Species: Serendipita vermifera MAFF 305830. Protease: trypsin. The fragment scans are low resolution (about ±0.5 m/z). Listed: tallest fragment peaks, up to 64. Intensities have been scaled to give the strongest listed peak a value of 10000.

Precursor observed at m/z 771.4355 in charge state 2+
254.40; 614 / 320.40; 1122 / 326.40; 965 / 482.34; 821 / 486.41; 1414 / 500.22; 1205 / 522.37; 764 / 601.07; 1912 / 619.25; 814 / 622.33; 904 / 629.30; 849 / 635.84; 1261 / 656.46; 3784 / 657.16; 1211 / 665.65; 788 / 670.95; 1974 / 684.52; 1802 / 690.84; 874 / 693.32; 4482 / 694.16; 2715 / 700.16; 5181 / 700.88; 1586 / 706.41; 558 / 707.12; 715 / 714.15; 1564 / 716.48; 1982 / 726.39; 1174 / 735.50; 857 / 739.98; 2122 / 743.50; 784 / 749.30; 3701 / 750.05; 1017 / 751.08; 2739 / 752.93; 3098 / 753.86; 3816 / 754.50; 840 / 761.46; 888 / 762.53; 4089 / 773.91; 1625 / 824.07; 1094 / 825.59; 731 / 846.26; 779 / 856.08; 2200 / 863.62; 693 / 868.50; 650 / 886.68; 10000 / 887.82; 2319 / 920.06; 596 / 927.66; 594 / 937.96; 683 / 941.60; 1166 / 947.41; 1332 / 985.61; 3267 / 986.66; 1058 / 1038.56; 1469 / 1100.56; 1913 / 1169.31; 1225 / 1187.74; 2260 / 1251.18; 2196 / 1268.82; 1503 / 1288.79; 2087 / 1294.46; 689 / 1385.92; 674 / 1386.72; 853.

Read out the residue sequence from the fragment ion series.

Precursor neutral mass is 1540.856 Da (m/z 771.4355, charge state 2+).

Starting from water plus a proton (19.018), the y series reads from the C-terminus:
y? 486.41: +467.39 = an open gap
y? 700.16: +213.75 = a gap that could be D + V, or L/I + T
y? 886.68: +186.52 = a gap that could be W, or A + D, or E + G, or S + V
y? 985.61: +98.93 = V
y? 1100.56: +114.95 = D
y? 1187.74: +87.18 = S
y? 1288.79: +101.05 = T
y? 1385.92: +97.13 = P
From the end of the y ladder to the whole peptide (MH+): 155.94 = V with the terminal +57.02

b ladder as read from the N-terminus, with a proton (1.007) as the base:
b2 254.40: +253.39 = a gap that could be P + R
b? 656.46: +402.06 = an open gap
b? 743.50: +87.04 = S
b? 941.60: +198.10 = a gap that could be P + T, or V + V
b? 1268.82: +327.22 = an open gap
Step from the last b ion to MH+ less water: 255.03 = a gap that could be R + V

Joining the ladders at b 743.50 and y 700.16: 99.21 = V
Joining the ladders at b 941.60 and y 700.16: 98.89 = V
Joining the ladders at b 941.60 and y 486.41: 114.86 = D
Joining the ladders at b 1268.82 and y 486.41: 212.36 = a gap that could be D + P, or L/I + V

So far the sequence reads [Carbamidomethyl]-VPTSDVSVVD<gap 212.36><gap 255.03>, with masses in place of the unread parts.

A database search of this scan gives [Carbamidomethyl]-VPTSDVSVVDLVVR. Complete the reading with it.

212.36 = LV (calculated 212.152)
255.03 = VR (calculated 255.170)
Its calculated mass is 1540.846 Da, and the precursor gives 1540.856.

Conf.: very likely, 85%
Fragment ions:
b2 254.40
y4 486.41
b6 656.46
y13 2+ 693.32
y6 700.16
b7 743.50
prec-H2O 2+ 762.53
y8-H2O 868.50
y8 886.68
y8 13C 887.82
b9 941.60
y9 985.61
y9 13C 986.66
b10-H2O 1038.56
y10 1100.56
y11 1187.74
b12 1268.82
y12 1288.79
y13 1385.92